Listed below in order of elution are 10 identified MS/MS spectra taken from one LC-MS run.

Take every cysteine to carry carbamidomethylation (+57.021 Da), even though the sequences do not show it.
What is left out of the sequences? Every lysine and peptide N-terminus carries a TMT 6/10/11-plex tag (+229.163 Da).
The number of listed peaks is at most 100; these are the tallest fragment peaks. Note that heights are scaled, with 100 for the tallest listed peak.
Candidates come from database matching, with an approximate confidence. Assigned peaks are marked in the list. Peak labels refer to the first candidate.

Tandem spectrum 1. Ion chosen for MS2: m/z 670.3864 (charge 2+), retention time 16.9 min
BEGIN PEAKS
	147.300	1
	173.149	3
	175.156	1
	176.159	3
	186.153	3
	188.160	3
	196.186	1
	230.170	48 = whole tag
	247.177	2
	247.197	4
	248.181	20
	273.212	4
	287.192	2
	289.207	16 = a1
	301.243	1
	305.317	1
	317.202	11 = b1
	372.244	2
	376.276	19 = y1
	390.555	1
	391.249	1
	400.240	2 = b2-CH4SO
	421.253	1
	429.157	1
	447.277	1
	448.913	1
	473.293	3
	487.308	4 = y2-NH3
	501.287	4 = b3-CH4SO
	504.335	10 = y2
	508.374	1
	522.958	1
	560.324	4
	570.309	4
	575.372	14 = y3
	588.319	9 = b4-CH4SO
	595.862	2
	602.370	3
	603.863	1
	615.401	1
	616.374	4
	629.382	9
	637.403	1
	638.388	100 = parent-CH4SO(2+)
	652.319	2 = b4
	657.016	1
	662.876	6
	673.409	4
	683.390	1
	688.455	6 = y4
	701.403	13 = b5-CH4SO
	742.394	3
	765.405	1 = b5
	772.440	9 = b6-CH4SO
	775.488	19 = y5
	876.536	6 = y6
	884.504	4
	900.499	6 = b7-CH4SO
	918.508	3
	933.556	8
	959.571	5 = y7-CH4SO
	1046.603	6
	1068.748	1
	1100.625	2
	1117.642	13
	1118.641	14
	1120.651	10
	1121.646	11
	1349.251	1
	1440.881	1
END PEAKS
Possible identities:
1. SM[+15.9949]TSLAQK | almost certain, 99%
Formula: C51[13C]8H104N12[15N]2O18S
Source protein: DmX-like protein 1 (Dmxl1, A0A8I5ZU67)
Position in protein: 1285-1292

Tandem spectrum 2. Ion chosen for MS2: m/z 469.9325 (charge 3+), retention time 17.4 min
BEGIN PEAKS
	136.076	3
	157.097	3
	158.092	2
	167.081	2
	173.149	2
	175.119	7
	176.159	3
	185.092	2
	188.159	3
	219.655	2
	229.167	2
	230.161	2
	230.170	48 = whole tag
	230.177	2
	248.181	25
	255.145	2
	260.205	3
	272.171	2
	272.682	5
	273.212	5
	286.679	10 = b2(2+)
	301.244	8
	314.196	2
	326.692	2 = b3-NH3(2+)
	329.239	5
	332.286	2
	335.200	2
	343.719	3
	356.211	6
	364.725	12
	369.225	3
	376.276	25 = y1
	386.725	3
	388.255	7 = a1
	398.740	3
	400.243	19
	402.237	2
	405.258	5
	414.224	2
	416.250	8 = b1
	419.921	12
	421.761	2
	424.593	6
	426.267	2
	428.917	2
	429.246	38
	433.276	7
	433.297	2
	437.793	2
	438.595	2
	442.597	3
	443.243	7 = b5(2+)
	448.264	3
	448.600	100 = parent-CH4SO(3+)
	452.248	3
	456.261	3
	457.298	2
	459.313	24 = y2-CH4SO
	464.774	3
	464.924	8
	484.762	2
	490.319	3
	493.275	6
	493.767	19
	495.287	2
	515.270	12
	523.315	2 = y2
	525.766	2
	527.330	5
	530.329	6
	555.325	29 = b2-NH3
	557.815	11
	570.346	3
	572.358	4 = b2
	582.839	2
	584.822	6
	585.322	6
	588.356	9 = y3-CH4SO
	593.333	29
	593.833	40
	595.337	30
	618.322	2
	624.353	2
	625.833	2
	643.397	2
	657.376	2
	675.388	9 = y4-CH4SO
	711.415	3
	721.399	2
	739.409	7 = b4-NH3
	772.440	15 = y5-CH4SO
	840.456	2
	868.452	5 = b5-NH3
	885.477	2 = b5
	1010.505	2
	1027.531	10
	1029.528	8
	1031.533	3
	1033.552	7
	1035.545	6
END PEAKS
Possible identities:
1. WRPSEM[+15.9949]K | highly likely, 90%
Formula: C57[13C]8H104N14[15N]2O16S

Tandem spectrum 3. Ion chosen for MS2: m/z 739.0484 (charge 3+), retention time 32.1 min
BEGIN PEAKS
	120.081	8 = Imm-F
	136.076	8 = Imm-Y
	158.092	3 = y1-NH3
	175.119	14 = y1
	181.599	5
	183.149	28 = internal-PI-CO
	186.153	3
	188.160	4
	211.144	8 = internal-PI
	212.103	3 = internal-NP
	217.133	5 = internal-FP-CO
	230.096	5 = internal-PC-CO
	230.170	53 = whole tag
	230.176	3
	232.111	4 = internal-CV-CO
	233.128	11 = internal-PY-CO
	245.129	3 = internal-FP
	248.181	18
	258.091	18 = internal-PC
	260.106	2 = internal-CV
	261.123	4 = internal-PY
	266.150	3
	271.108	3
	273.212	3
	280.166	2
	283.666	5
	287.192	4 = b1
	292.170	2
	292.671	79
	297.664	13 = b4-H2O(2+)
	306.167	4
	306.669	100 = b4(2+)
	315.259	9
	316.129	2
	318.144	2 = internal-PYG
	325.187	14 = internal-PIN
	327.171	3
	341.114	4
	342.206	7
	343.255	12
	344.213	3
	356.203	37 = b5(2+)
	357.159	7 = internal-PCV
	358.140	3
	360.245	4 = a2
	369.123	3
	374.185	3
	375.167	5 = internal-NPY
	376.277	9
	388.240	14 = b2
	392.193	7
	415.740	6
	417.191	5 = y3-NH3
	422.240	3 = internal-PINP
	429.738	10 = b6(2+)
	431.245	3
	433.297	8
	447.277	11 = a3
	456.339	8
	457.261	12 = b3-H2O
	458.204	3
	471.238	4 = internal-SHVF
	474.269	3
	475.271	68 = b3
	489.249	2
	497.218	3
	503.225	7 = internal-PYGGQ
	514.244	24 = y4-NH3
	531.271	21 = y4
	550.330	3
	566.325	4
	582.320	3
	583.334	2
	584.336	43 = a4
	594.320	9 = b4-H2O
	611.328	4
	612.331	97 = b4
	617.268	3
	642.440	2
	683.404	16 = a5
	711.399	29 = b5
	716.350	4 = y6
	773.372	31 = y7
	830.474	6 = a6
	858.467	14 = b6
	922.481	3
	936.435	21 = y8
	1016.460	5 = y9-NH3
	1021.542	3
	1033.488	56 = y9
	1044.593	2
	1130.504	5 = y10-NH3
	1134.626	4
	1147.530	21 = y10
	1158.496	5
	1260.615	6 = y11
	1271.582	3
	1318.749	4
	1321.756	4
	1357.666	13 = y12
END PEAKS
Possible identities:
1. GTSHVFPINPYGGQPCVR | almost certain, 99%
Formula: C96[13C]4H152N27[15N]O27S

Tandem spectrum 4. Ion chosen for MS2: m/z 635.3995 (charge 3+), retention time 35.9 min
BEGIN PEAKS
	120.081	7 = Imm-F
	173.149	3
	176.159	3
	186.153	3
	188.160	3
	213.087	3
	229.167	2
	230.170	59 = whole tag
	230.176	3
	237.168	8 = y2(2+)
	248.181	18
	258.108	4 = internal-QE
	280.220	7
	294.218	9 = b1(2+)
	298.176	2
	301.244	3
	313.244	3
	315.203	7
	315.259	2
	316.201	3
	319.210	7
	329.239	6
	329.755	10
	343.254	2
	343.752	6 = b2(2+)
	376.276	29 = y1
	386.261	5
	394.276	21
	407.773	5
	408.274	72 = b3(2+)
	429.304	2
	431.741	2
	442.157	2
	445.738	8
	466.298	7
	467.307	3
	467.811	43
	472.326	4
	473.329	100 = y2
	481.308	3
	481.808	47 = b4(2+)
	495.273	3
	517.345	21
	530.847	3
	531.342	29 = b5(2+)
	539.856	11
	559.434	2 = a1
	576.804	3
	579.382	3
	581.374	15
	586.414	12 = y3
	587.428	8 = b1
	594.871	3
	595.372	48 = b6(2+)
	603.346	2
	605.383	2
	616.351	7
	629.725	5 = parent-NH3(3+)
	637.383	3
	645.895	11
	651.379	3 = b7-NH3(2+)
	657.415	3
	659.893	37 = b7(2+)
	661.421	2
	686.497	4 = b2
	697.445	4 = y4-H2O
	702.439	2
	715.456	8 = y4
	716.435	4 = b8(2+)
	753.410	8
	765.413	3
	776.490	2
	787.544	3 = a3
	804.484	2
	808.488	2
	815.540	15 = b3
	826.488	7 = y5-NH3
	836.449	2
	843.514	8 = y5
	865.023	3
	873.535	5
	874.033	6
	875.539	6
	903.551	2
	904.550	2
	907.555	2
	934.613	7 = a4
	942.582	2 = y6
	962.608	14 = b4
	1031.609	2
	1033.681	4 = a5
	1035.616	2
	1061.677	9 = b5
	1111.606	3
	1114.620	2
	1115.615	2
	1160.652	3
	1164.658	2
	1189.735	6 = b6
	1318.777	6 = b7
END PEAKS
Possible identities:
1. KVEFVQELPK | almost certain, 99%
Formula: C81[13C]12H153N16[15N]3O22
Source protein: Acyl-coenzyme A synthetase ACSM4, mitochondrial (Acsm4, Q7TN78)
Position in protein: 552-561

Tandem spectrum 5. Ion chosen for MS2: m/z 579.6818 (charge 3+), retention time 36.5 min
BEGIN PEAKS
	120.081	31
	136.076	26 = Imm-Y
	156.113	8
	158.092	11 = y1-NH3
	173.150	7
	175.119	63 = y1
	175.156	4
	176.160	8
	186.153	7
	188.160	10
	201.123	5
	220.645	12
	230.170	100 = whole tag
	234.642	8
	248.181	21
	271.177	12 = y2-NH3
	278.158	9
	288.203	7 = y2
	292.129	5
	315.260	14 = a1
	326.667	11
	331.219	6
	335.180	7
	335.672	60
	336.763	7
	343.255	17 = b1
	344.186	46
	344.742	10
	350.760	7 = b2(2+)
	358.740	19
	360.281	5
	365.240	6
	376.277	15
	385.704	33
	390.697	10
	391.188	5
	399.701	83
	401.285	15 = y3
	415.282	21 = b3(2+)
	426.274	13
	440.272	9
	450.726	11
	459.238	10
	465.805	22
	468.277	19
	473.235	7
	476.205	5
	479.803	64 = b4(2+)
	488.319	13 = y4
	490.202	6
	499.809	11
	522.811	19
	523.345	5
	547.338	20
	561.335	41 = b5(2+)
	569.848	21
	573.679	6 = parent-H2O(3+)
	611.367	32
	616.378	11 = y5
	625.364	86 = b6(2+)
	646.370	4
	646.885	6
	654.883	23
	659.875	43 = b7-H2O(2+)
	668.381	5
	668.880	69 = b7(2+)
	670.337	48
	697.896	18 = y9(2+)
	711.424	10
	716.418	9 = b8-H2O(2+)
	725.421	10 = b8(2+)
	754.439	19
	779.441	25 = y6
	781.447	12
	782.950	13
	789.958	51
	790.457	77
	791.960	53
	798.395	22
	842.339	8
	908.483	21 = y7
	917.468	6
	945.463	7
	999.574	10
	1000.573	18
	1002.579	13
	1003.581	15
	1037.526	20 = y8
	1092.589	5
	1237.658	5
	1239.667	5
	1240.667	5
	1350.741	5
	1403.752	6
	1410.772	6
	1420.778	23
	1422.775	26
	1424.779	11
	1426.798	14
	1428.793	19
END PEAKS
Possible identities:
1. LKEEYQSLIR | almost certain, 99%
Formula: C73[13C]8H135N17[15N]2O22

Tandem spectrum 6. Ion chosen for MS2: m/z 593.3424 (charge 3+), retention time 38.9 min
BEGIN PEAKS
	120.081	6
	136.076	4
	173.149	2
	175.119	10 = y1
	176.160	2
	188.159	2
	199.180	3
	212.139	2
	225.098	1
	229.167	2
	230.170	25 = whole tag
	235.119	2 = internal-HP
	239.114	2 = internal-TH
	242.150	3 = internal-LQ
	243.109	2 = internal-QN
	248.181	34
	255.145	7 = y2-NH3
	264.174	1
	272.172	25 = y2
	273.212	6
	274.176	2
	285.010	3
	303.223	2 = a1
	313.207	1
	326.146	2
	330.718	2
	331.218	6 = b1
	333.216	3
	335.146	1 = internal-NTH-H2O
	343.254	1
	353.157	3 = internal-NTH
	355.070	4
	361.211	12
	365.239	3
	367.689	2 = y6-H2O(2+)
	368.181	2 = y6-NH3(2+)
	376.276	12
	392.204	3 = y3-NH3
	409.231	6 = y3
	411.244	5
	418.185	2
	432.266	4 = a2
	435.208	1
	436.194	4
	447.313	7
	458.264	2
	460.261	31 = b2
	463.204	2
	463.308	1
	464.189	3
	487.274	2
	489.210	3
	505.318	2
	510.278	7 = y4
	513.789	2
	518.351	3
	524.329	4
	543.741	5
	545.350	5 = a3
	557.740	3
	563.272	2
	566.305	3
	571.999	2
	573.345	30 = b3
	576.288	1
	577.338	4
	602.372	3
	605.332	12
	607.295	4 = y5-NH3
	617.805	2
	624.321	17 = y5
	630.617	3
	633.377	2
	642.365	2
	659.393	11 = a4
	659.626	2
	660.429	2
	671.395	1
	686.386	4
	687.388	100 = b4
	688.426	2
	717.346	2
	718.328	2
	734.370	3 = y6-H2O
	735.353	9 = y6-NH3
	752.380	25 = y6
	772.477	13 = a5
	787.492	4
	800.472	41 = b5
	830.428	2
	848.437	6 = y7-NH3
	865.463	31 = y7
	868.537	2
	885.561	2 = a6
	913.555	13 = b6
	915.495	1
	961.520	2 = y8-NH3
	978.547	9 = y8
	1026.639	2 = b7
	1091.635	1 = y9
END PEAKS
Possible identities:
1. TELNLLLQNTHPR | almost certain, 99%
Formula: C75[13C]4H133N22[15N]O23
Source protein: RBR-type E3 ubiquitin transferase (Rnf31, E9PU29)
Position in protein: 157-169

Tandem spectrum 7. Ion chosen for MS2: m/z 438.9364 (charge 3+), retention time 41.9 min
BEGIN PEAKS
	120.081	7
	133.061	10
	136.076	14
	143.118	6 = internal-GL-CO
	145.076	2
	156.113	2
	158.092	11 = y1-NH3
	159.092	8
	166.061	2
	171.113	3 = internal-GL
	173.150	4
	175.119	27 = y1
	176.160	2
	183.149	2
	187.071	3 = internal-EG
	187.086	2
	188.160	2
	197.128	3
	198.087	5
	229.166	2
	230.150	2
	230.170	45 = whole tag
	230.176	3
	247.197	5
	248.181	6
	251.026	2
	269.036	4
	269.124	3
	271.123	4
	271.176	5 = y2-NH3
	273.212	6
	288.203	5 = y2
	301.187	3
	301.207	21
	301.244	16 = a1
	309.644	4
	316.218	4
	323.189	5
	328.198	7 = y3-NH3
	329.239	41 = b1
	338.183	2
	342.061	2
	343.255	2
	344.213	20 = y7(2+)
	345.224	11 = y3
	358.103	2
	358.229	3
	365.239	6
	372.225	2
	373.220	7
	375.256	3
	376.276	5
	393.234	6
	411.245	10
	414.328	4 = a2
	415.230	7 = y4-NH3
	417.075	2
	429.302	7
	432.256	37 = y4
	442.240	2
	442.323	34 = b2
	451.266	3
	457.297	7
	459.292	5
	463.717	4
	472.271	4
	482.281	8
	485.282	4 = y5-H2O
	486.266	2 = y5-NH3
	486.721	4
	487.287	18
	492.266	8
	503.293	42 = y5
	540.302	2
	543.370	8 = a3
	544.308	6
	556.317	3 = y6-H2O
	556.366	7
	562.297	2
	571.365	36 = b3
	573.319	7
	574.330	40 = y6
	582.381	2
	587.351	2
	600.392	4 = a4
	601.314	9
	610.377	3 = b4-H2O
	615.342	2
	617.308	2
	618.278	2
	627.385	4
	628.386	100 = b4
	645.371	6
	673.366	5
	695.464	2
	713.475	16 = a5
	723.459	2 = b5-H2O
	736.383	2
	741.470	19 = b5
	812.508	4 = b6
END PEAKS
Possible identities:
1. VLEGLAASGLR | almost certain, 99%
Formula: C55[13C]4H104N15[15N]O17
Source protein: tRNA (guanine(26)-N(2))-dimethyltransferase (Trmt1, A0A140UHW6)
Position in protein: 155-165

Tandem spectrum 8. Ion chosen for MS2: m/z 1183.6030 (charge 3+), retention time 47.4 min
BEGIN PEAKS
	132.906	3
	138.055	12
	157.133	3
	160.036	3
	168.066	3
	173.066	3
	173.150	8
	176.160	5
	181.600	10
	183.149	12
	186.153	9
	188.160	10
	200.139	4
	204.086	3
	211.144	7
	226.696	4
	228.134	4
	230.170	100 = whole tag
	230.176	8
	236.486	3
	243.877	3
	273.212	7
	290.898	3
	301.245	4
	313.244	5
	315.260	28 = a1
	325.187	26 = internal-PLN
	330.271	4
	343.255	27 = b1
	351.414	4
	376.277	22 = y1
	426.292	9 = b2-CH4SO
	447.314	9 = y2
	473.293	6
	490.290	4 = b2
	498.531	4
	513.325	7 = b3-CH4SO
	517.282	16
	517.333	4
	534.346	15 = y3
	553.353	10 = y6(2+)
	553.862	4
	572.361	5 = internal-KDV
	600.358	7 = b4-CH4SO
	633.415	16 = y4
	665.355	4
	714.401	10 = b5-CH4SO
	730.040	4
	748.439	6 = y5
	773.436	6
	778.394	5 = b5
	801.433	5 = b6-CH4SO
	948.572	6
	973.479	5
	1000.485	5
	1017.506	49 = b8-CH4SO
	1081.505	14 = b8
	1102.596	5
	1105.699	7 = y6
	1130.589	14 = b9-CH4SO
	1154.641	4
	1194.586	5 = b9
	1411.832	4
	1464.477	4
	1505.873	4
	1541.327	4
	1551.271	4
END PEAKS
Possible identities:
1. LM[+15.9949]SSNSTDLPLNIECFM[+15.9949]NDKDVSAK | highly likely, 90%
Formula: C142[13C]12H253N34[15N]3O51S3
Source protein: Heat shock protein 105 kDa (Hsph1, Q66HA8)
Position in protein: 276-300

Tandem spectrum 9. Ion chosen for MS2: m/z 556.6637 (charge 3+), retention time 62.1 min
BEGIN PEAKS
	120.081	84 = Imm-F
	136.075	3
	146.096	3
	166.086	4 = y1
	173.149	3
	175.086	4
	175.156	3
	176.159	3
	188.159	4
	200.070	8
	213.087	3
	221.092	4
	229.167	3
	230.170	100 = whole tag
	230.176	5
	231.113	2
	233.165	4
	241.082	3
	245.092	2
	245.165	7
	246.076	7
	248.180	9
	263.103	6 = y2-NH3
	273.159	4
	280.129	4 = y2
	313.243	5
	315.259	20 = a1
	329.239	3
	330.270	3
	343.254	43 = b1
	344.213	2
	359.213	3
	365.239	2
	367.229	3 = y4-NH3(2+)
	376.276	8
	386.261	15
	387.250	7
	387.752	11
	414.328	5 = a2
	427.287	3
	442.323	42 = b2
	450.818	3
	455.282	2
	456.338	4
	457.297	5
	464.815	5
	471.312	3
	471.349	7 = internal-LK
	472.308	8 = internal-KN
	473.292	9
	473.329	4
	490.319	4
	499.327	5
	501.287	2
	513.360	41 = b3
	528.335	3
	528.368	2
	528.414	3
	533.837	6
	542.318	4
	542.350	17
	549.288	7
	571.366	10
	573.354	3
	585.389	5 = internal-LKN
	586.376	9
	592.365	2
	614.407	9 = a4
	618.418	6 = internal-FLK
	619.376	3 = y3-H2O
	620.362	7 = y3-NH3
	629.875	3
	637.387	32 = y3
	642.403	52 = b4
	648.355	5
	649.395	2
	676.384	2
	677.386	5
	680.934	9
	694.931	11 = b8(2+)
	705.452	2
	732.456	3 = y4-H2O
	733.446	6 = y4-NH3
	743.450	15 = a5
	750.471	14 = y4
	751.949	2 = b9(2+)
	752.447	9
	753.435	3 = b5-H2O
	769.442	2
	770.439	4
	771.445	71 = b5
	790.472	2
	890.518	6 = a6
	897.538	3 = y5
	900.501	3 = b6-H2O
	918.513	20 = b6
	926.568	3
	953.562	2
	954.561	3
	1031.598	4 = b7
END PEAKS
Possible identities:
1. IVAEEFLKNF | almost certain, 99%
Formula: C74[13C]8H128N14[15N]2O20
Source protein: Actin related protein 2/3 complex, subunit 4 (Arpc4, A0ABZ3NNN1)
Position in protein: 204-213

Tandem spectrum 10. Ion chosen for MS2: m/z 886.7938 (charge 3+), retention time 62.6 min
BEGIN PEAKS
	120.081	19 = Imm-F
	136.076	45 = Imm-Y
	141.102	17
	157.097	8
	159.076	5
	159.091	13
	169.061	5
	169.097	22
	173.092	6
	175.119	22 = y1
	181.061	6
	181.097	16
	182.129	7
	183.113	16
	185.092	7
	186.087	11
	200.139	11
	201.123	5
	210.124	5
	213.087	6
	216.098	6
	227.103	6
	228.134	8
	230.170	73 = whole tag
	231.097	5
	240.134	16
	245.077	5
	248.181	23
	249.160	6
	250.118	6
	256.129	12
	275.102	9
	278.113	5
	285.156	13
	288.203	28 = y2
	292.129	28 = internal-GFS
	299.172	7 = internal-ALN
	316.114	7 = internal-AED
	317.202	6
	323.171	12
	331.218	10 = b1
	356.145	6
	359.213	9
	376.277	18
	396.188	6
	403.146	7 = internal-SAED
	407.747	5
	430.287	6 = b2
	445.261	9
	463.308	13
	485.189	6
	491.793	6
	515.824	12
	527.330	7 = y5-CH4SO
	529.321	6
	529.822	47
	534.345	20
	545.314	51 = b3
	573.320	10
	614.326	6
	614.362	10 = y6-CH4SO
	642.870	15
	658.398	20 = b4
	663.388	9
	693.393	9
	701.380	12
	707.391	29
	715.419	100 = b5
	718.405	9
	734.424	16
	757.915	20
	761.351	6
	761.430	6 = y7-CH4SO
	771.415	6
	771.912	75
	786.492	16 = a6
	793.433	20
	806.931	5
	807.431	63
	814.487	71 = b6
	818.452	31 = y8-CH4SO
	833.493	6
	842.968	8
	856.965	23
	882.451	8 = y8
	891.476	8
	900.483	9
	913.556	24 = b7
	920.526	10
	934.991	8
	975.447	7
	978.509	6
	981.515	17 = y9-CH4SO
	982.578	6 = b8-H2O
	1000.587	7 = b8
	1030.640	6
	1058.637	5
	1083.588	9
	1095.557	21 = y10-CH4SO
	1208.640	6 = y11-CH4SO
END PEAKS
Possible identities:
1. TVDIGVVSAEDALNYGFSGVM[+15.9949]LR | almost certain, 99%
Formula: C114[13C]4H189N28[15N]O38S
Source protein: NADH dehydrogenase [ubiquinone] iron-sulfur protein 2, mitochondrial (Ndufs2, Q641Y2)
Position in protein: 272-294

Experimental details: The sample was obtained from Rattus norvegicus. The sample: material: whole brain. The protease used was trypsin. MS/MS on Orbitrap Fusion, fragmentation by HCD.